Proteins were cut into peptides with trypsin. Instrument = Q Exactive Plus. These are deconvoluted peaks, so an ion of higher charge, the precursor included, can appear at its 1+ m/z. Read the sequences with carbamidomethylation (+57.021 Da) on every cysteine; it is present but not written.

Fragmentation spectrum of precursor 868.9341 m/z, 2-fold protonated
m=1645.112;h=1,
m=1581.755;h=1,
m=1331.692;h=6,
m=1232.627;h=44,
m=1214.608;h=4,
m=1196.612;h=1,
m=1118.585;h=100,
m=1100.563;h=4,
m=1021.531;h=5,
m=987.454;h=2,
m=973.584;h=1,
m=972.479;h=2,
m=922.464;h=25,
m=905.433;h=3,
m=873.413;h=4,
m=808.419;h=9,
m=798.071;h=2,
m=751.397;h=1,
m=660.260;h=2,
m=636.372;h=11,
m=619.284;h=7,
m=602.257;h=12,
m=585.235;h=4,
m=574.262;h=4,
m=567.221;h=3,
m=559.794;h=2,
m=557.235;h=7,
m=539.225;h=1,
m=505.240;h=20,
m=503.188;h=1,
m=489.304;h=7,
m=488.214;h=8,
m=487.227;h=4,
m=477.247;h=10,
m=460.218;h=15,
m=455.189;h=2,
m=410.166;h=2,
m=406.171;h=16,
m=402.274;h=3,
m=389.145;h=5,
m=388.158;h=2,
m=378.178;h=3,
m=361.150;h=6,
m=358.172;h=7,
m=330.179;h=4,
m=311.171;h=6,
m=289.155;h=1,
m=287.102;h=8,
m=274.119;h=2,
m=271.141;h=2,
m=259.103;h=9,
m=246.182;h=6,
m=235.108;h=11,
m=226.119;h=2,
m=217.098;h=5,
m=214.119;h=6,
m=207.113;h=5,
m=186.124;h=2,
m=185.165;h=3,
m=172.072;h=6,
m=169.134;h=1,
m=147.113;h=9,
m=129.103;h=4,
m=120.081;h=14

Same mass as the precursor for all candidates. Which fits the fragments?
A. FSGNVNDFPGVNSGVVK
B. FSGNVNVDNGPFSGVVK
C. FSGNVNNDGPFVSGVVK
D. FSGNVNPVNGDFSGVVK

D = FSGNVNPVNGDFSGVVK. How many b and y ions does each candidate match? 12 for A, 13 for B, 12 for C and 17 for D.

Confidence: 99%
Assignments: 120.081 F immonium, 129.103 y1-H2O+, 147.113 y1+, 172.072 int(GN), 186.124 int(NV-CO), 207.113 a2+, 214.119 int(NV), 217.098 b2-H2O+, 235.108 b2+, 246.182 y2+, 259.103 int(SGN), 271.141 int(GNV), 274.119 b3-H2O+, 311.171 int(VNP), 358.172 int(SGNV), 378.178 a4+, 388.158 b4-H2O+, 389.145 b4-NH3+, 402.274 y4+, 406.171 b4+, 477.247 a5+, 487.227 b5-H2O+, 488.214 b5-NH3+, 489.304 y5+, 505.240 b5+, 559.794 y11++, 602.257 b6-NH3+, 619.284 b6+, 636.372 y6+, 751.397 y7+, 808.419 y8+, 905.433 y9-NH3+, 922.464 y9+, 1021.531 y10+, 1100.563 y11-H2O+, 1118.585 y11+, 1214.608 y12-H2O+, 1232.627 y12+, 1331.692 y13+